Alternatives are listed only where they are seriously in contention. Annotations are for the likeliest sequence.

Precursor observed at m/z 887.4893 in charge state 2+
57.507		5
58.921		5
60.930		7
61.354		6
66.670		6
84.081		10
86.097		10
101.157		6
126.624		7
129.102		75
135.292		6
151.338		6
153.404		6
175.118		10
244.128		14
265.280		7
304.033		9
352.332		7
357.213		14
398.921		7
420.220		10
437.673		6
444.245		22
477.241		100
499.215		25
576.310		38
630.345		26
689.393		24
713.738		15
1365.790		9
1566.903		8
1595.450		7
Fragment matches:
84.081	Imm-K-NH3
86.097	Imm-L/I
175.118	y1
244.128	internal DK
357.213	b3
420.220	y4
444.245	b4
477.241	y5
576.310	y6
630.345	b6
689.393	y7
Match: IDKSSVNEIVLVGGSTR
ID confidence: very strong
Modified residues: none
Mass error: +0.5 ppm
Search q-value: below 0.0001
Measured neutral mass: 1772.964 Da

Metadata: Source species: Cryptococcus neoformans VNI. enzyme=trypsin. Mass spectrometer used: Q Exactive HF.